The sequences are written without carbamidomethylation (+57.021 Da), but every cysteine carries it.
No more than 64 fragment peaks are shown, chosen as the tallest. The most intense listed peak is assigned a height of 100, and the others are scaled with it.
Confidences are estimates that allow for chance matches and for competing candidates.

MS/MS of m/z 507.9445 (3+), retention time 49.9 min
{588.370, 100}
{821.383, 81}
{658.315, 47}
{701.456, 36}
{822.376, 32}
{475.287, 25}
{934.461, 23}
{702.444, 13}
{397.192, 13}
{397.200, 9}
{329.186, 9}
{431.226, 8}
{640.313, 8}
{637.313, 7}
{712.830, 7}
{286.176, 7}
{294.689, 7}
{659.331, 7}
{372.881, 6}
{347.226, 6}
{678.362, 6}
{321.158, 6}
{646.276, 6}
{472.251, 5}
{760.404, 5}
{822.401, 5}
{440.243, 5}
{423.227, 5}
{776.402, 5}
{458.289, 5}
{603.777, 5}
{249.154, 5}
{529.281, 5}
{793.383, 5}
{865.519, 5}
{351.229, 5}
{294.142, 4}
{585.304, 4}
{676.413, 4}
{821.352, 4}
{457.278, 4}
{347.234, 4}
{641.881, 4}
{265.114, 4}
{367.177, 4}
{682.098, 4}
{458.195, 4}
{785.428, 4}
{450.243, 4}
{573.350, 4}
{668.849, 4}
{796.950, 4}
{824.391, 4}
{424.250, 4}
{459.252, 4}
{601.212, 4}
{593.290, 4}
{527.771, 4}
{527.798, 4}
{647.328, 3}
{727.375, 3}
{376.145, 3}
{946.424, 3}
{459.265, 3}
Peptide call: GDRLSEYIIQSLK, 99%
PTMs: none
Theoretical neutral mass: 1520.8199 Da
Error: -5.4 ppm
Bonds covered: 5 of 12
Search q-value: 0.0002
From protein: Uncharacterized protein (NEF87_004662, A0ABY6HXX8)
Position in protein: 284-296
Measured neutral mass: 1520.812 Da
Assigned peaks: 286.176 y5-NH3^2, 294.689 y5^2, 347.226 y3, 351.229 y6^2, 424.250 y7-NH3^2, 457.278 y4-H2O, 472.251 internal-DRLS, 475.287 y4, 588.370 y5, 658.315 b6, 701.456 y6, 793.383 a7, 821.383 b7, 934.461 b8

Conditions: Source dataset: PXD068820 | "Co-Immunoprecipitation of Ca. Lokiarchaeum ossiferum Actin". The sample was taken from Candidatus Lokiarchaeum ossiferum. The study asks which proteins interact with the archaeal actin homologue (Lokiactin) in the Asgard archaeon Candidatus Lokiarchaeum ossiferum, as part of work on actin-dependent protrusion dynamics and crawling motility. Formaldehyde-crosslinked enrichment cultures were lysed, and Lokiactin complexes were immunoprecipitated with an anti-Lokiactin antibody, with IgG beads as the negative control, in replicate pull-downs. Conditions of this sample: material: formaldehyde-crosslinked cell lysate; treatment: anti-Lokiactin antibody pull-down; extract: immunoprecipitation, on-bead digest. Protease for the digest: trypsin. These spectra were measured on timsTOF HT.